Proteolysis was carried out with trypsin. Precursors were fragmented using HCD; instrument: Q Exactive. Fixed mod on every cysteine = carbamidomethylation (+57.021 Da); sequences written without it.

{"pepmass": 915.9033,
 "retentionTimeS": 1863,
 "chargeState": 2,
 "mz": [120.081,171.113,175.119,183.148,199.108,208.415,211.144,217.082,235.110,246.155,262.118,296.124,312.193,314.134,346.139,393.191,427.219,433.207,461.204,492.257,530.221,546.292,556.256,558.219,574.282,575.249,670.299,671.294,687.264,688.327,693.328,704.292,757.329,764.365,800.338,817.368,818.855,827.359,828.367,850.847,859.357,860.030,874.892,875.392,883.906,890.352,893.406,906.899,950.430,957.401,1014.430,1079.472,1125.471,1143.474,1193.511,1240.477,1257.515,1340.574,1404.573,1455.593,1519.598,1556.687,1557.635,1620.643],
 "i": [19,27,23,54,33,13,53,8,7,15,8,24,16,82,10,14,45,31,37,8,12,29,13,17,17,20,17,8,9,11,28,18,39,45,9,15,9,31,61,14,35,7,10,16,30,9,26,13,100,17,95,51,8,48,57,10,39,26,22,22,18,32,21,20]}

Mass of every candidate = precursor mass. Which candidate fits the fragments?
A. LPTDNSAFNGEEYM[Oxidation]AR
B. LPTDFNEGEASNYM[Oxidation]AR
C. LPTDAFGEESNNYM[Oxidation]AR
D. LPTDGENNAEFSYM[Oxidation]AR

Candidate B, LPTDFNEGEASNYM[Oxidation]AR. In terms of matched b and y ions, the counts are 11 for A, 21 for B, 12 for C and 11 for D.

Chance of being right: 0.99
Marked peaks: imm(F) at 120.08, int(PT-CO) at 171.11, y1 at 175.12, a2 at 183.15, int(PT) at 199.11, b2 at 211.14, int(TD) at 217.08, y2 at 246.16, int(FN) at 262.12, int(PTD-H2O) at 296.12, b3 at 312.19, int(PTD) at 314.13, y3 at 393.19, b4 at 427.22, int(PTDF) at 461.20, y4-CH4SO at 492.26, a5 at 546.29, y4 at 556.26, b5 at 574.28, int(PTDFN) at 575.25, y5 at 670.30, b6-NH3 at 671.29, b6 at 688.33, y6-CH4SO at 693.33, int(PTDFNE) at 704.29, y6 at 757.33, y7-CH4SO at 764.37, b7-NH3 at 800.34, b7 at 817.37, y15-CH4SO++ at 827.36, y7 at 828.37, y15-NH3++ at 850.85, y15++ at 859.36, precursor-CH4SO++ at 883.91, y8-CH4SO at 893.41, precursor-H2O++ at 906.90, y9-CH4SO at 950.43, y8 at 957.40, y9 at 1014.43, y10-CH4SO at 1079.47, y10-H2O at 1125.47, y10 at 1143.47, y11-CH4SO at 1193.51, y11-NH3 at 1240.48, y11 at 1257.52, y12 at 1404.57, y13 at 1519.60, y14 at 1620.64